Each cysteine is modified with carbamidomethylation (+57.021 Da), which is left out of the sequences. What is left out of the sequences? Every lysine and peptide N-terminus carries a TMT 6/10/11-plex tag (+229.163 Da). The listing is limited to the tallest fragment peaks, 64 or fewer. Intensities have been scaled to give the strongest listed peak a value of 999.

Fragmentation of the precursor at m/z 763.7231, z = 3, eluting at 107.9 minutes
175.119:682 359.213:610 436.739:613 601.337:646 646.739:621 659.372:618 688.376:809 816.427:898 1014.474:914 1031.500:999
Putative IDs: {"ELESQLSELQEDLELER": "fairly high, 90%"}
PTMs: only the fixed ones
Error: -4.9 ppm
Bond coverage: 7 of 16
Residues the ladder does not order: L2-E3, L6-L9, Q10-D12, L13-E16
Ion assignments: 175.12 [y1]; 659.37 [y5]; 1031.50 [y8]; 359.21 [b1]; 601.34 [b3]; 688.38 [b4]; 816.43 [b5]; 1014.47 [y8-17]

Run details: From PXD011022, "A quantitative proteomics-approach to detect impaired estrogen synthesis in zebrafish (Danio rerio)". The sample is from Danio rerio. Sample conditions: material: liver; time: 21 days exposure. Digestion enzyme: trypsin. Recorded on Q Exactive.